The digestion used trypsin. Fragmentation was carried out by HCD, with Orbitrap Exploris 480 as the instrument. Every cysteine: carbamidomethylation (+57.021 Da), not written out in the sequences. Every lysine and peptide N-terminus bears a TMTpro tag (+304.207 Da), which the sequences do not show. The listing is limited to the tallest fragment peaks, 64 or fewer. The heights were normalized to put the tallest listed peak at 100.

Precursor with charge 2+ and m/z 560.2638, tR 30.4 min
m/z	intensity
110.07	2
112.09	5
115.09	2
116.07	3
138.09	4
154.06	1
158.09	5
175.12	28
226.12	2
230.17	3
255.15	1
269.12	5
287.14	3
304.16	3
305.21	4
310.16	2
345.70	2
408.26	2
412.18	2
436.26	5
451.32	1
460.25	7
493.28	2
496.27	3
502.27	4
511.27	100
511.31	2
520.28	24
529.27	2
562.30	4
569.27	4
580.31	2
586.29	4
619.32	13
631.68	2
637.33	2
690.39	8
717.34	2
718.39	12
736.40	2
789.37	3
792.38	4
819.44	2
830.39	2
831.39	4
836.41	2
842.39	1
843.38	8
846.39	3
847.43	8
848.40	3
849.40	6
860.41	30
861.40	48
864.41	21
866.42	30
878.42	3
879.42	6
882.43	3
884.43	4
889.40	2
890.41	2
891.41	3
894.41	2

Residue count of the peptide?
It has 7 residues.

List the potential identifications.
1. MGS[Phospho]GVER, confident, 99%

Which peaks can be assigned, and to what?
- 511.27: precursor-H3PO4²⁺
- 175.12: y1
- 619.32: b4-H3PO4
- 718.39: b5-H3PO4
- 847.43: b6-H3PO4
- 460.25: y4
- 436.26: b1
- 112.09: imm R-NH3
- 158.09: y1-NH3
- 562.30: b3-H3PO4
- 586.29: y6-H3PO4
- 305.21: whole tag
- 287.14: y2-NH3
- 304.16: y2
- 408.26: a1
- 493.28: b2
- 529.27: y5-H3PO4

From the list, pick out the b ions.
b1 and b2.

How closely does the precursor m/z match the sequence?
We calculate m/z 560.2631, so the error is +1.3 ppm.

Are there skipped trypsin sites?
None.